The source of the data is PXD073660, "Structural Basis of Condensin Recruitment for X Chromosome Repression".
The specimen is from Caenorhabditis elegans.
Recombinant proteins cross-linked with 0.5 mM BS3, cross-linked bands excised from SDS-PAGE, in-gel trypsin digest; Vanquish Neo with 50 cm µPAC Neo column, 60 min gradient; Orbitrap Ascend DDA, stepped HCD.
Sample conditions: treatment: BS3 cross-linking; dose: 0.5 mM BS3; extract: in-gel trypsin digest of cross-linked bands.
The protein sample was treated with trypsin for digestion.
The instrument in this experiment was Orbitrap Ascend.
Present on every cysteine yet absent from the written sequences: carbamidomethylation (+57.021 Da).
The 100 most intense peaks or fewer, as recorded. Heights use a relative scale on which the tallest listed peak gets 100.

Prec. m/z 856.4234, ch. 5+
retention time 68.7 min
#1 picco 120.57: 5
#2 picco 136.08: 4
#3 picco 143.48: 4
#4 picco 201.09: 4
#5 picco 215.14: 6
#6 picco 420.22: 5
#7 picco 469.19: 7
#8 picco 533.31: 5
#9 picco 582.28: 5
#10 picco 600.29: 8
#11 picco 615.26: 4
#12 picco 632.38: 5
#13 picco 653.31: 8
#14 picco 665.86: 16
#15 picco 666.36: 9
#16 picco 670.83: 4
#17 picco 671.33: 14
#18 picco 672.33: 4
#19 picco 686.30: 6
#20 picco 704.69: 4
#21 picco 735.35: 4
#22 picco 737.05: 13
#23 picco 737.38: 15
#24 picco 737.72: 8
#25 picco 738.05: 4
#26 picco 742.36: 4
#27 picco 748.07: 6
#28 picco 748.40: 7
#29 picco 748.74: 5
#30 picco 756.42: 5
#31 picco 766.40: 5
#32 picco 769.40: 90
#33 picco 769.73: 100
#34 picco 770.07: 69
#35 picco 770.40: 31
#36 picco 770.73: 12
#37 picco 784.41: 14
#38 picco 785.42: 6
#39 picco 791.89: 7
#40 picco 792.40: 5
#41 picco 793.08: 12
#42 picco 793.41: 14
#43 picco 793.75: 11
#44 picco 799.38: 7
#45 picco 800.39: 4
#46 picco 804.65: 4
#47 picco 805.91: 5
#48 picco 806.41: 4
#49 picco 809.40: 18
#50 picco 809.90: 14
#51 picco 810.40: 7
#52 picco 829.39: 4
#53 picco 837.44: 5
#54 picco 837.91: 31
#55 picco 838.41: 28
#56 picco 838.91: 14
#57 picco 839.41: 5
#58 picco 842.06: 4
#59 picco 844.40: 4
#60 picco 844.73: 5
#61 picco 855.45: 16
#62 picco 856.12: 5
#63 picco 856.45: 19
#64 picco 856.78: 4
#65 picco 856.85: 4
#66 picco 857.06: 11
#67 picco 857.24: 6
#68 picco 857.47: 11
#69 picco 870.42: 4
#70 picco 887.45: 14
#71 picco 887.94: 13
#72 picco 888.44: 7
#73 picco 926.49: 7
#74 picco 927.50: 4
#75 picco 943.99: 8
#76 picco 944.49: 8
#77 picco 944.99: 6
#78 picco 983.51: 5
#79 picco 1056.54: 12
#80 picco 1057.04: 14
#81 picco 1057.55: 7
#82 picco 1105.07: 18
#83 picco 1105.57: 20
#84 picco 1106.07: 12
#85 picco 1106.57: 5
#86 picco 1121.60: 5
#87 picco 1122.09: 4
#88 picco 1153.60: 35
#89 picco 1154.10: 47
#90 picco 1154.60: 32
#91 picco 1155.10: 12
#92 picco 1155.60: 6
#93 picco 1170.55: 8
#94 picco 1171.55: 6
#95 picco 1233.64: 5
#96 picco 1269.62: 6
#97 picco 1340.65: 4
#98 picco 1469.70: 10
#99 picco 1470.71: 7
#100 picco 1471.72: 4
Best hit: ELEDIALAADEVAELMTSAPPPQLVGPSAEM[Oxidation]REEIQNIGK (confidence 90%)
Theoretical neutral mass: 4277.1083 Da
Precursor error: -6.5 ppm
Protein: Condensin complex subunit dpy-26 (dpy-26, G5EGE9)
Species: Caenorhabditis elegans
Stretches of unproven order: E1-I5, D10-E11, L15-S18, P22-Q23, P27-K40
Assigned peaks: 201.09 [internal AE]; 215.14 [a2]; 420.22 [internal PPPQ]; 469.19 [b4-H2O]; 533.31 [internal PPPQL]; 582.28 [b5-H2O]; 600.29 [b5]; 632.38 [internal PPPQLV]; 653.31 [b6-H2O]; 671.33 [b6]; 704.69 [y19³⁺]; 737.05 [y20³⁺]; 737.38 [y20³⁺ 13C]; 737.72 [y20³⁺ 13C2]; 738.05 [y20³⁺ 13C3]; 766.40 [b7-H2O]; 769.40 [y21³⁺]; 769.73 [y21³⁺ 13C]; 770.07 [y21³⁺ 13C2]; 770.40 [y21³⁺ 13C3]; 784.41 [b7]; 785.42 [b7 13C]; 793.08 [y22³⁺]; 793.41 [y22³⁺ 13C]; 793.75 [y22³⁺ 13C2]; 805.91 [y15-CH4SO²⁺]; 806.41 [y15-CH4SO²⁺ 13C]; 809.40 [y14²⁺]; 809.90 [y14²⁺ 13C]; 810.40 [y14²⁺ 13C2]; 837.44 [b8-H2O]; 837.91 [y15²⁺]; 838.41 [y15²⁺ 13C]; 838.91 [y15²⁺ 13C2]; 839.41 [y15²⁺ 13C3]; 855.45 [y16-CH4SO²⁺]; 887.45 [y16²⁺]; 887.94 [y16²⁺ 13C]; 888.44 [y16²⁺ 13C2]; 926.49 [b9]; 927.50 [b9 13C]; 943.99 [y17²⁺]; 944.49 [y17²⁺ 13C]; 944.99 [y17²⁺ 13C2]; 1056.54 [y19²⁺]; 1057.04 [y19²⁺ 13C]; 1057.55 [y19²⁺ 13C2]; 1105.07 [y20²⁺]; 1105.57 [y20²⁺ 13C]; 1106.07 [y20²⁺ 13C2]; 1106.57 [y20²⁺ 13C3]; 1121.60 [y21-CH4SO²⁺]; 1122.09 [y21-CH4SO²⁺ 13C]; 1153.60 [y21²⁺]; 1154.10 [y21²⁺ 13C]; 1154.60 [y21²⁺ 13C2]; 1155.10 [y21²⁺ 13C3]; 1170.55 [b11]; 1171.55 [b11 13C]; 1269.62 [b12]; 1340.65 [b13]; 1469.70 [b14]; 1470.71 [b14 13C]; 1471.72 [b14 13C2]